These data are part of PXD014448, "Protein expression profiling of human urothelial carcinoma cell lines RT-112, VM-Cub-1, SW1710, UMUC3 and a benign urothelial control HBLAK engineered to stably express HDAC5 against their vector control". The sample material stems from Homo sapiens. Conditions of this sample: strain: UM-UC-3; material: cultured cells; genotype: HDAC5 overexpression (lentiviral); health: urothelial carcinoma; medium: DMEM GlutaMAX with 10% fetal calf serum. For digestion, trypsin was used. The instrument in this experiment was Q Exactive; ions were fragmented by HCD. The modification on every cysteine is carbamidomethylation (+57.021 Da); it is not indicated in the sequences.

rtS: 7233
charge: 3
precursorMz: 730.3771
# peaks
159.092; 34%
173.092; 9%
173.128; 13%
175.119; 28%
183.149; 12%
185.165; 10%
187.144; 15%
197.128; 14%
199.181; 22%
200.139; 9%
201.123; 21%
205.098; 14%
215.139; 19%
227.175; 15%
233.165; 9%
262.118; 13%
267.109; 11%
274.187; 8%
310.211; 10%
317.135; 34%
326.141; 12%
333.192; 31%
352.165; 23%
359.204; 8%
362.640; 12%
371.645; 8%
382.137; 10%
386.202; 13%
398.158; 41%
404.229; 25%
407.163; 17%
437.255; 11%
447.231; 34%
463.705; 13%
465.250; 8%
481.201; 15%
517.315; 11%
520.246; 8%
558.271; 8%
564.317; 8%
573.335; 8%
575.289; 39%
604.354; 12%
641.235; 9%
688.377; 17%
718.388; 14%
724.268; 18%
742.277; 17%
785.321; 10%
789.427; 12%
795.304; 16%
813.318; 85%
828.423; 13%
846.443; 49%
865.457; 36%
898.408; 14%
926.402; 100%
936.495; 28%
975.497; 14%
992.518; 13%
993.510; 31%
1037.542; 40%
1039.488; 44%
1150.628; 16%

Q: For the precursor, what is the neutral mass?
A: Computed: 2188.109 Da. Method: (m/z − 1.00728) × 3.

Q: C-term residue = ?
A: The residue is lysine (K).

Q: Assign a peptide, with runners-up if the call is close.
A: HEDVCTALLITAFNSLAWK - 0.99

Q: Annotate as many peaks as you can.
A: 159.09 is imm(W), 173.09 is int TA, 173.13 is int SL-CO, 187.14 is int IT-CO, 197.13 is int IT-H2O, 199.18 is int LL-CO, 201.12 is int SL, 215.14 is int IT, 227.18 is int LL, 262.12 is int FN, 267.11 is b2+, 333.19 is y2+, 362.64 is b6-H2O++, 371.65 is b6++, 382.14 is b3+, 386.20 is int NSLA, 398.16 is b7-H2O++, 404.23 is y3+, 407.16 is b7++, 463.71 is b8++, 481.20 is b4+, 517.32 is y4+, 520.25 is b9++, 641.24 is b5+, 718.39 is y6+, 724.27 is b6-H2O+, 742.28 is b6+, 785.32 is a7+, 795.30 is b7-H2O+, 813.32 is b7+, 846.44 is y15-NH3++, 865.46 is y7+, 898.41 is a8+, 926.40 is b8+, 936.50 is y8+, 1037.54 is y9+, 1039.49 is b9+, 1150.63 is y10+

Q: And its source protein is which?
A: Exportin-5 (XPO5, Q9HAV4), residues 1021 to 1039.